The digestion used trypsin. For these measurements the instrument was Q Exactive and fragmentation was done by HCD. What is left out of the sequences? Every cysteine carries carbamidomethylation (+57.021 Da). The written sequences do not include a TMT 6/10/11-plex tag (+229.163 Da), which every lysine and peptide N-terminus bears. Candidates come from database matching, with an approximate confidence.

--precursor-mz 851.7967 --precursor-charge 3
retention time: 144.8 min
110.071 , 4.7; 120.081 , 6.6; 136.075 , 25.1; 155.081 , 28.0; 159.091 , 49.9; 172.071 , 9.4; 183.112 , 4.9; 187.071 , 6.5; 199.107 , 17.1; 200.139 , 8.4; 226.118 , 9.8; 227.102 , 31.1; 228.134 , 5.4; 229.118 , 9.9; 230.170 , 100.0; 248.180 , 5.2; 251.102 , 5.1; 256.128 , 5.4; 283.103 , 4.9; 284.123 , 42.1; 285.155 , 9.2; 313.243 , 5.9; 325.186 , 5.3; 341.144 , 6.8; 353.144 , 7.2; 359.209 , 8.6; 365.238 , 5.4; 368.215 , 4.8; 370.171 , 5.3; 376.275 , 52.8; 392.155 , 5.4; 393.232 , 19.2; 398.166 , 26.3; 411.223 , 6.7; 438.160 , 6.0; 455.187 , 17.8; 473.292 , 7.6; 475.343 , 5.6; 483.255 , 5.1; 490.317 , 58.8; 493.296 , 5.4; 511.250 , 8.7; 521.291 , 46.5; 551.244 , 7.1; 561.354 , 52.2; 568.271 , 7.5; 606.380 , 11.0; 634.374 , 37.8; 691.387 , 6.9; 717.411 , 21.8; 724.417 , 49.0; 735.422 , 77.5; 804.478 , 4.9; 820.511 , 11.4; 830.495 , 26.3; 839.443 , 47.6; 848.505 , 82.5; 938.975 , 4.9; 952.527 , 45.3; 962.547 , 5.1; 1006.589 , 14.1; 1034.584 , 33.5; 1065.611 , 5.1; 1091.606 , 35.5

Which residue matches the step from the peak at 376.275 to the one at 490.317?
The two peaks differ by 114.042; this matches asparagine (N), residue mass 114.043.

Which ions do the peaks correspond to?
y1+ +K at 376.275; y2+ +N at 490.317; y3+ +A at 561.354; y4+ +Y at 724.417; y5+ +D at 839.443; y6+ +L at 952.527; y7+ +I at 1065.611; b1+ +Y at 393.232; b2+ +Q at 521.291; b3+ +I at 634.374; b4+ +T at 735.422; b5+ +L at 848.505; b6+ +W at 1034.584; b7+ +G at 1091.606; y2-NH3+ at 473.292; y5-H2O++ at 411.223; b4-H2O+ at 717.411; b5-H2O+ at 830.495; a1+ at 365.238; a2+ at 493.296; a3+ at 606.380; a5+ at 820.511; a6+ at 1006.589; internal-GP at 155.081; internal-GN at 172.071; internal-EG at 187.071; internal-PE-CO at 199.107; internal-NI-CO at 200.139; internal-PE at 227.102; internal-NI at 228.134; internal-LD at 229.118; internal-GPE at 284.123; internal-GNI at 285.155; internal-GPEG at 341.144; internal-PEGN at 398.166; internal-PEGNI at 511.250; imm. Y at 136.075; imm. W at 159.091; cleaved tag at 230.170

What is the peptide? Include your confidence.
YQITLWGPEGNILDYANK (0.99)

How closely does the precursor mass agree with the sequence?
The calculated m/z equals 851.7966; accordingly, the error equals +0.1 ppm.